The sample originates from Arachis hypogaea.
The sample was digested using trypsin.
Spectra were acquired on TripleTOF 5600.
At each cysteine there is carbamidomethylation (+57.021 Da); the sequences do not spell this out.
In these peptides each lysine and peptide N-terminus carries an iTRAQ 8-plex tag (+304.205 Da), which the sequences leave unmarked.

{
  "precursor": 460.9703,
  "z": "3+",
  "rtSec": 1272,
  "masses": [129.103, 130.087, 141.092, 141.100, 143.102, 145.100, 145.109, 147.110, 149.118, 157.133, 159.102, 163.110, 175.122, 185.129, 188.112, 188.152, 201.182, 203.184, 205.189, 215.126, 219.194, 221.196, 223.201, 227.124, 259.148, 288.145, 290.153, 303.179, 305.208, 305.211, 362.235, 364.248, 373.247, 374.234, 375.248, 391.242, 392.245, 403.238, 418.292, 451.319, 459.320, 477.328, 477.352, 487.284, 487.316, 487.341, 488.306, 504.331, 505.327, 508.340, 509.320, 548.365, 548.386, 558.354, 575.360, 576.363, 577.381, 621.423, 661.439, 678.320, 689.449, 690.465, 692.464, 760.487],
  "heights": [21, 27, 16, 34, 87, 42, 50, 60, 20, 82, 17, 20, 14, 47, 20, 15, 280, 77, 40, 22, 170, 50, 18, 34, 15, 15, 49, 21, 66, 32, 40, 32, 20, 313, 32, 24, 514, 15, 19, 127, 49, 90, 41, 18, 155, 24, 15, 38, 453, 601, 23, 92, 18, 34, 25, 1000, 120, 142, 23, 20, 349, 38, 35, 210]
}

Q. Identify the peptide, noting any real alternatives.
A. SIALALGK (99%)

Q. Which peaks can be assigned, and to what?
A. b3 at 576.363, y2 at 508.340, b1 at 392.245, b2 at 505.327, b4 at 689.449, b5 at 760.487, b2-H2O at 487.316, y3 at 621.423, y1 at 451.319, a3 at 548.365, internal IA-CO at 157.133, internal IA at 185.129, y4 at 692.464, b3-H2O at 558.354, cleaved tag at 305.211, a1 at 364.248

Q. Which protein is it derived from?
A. 3-oxoacyl-[acyl-carrier-protein] reductase (Ahy_A10g050549, A0A445B9N4), residues 180 to 187; the same sequence is also encoded elsewhere (other genes: 3).